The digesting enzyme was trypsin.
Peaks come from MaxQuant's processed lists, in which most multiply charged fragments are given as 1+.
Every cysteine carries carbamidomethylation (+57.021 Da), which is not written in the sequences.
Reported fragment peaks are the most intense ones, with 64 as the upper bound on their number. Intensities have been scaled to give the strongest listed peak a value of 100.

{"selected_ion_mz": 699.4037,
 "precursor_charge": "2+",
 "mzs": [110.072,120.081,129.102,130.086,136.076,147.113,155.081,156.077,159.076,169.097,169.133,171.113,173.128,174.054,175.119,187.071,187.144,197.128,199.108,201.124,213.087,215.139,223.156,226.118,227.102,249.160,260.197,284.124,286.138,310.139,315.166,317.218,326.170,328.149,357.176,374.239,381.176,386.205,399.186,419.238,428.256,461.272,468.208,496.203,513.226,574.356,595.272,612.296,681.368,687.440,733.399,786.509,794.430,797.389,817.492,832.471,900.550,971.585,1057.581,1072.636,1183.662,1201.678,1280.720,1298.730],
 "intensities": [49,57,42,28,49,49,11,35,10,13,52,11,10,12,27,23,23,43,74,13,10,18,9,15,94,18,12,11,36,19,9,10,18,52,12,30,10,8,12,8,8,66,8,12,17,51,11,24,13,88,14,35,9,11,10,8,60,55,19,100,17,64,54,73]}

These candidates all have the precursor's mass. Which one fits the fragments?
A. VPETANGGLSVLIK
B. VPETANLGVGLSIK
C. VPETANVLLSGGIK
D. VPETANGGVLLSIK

C
Matched b and y ions: 11 for A, 11 for B, 16 for C and 11 for D.

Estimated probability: 99%
Assignments: {"y1+": 147.113, "y2+": 260.197, "y3+": 317.218, "y4+": 374.239, "y5+": 461.272, "y6+": 574.356, "y7+": 687.440, "y8+": 786.509, "y9+": 900.550, "y10+": 971.585, "y11+": 1072.636, "y12+": 1201.678, "y13+": 1298.730, "b2+": 197.128, "b3+": 326.170, "b6+": 612.296, "y1-H2O+": 129.102, "y1-NH3+": 130.086, "y12-H2O+": 1183.662, "y13-H2O+": 1280.720, "b6-NH3+": 595.272, "a2+": 169.133, "GI internal": 171.113, "LS-CO internal": 173.128, "PE-CO internal": 199.108, "LS internal": 201.124, "PE internal": 227.102, "PET-H2O internal": 310.139, "LSGG internal": 315.166, "PET internal": 328.149, "TANV internal": 386.205, "PETA internal": 399.186, "PETAN internal": 513.226}